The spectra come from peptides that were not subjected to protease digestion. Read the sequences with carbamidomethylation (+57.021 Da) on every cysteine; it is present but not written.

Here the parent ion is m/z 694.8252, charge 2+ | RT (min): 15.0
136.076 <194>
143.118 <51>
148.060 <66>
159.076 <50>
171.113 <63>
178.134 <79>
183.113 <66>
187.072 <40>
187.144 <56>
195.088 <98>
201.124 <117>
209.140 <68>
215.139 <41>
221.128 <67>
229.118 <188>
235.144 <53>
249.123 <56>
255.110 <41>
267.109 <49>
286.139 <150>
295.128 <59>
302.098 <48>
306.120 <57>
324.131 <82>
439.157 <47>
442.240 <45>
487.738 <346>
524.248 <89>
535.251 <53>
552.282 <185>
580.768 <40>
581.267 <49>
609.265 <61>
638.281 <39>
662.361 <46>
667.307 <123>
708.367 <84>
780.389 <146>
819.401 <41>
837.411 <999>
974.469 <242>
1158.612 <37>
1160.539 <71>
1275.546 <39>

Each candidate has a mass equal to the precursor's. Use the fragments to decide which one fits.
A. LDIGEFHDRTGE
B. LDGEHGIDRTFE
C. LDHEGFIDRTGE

B
The b and y ion matches total 6 for A, 15 for B and 7 for C.

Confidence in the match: 99%
Marked peaks: 148.060 y1+ | 295.128 y2+ | 552.282 y4+ | 667.307 y5+ | 780.389 y6+ | 837.411 y7+ | 974.469 y8+ | 487.738 y8++ | 1160.539 y10+ | 580.768 y10++ | 1275.546 y11+ | 638.281 y11++ | 229.118 b2+ | 286.139 b3+ | 609.265 b6+ | 535.251 y4-NH3+ | 819.401 y7-H2O+ | 201.124 a2+ | 581.267 a6+ | 143.118 internal GI-CO | 159.076 internal GE-CO | 171.113 internal GI | 187.072 internal GE | 195.088 internal HG | 221.128 internal TF-CO | 249.123 internal TF | 267.109 internal EH | 302.098 internal DGE | 306.120 internal GEH-H2O | 324.131 internal GEH | 439.157 internal DGEH | 442.240 internal GIDR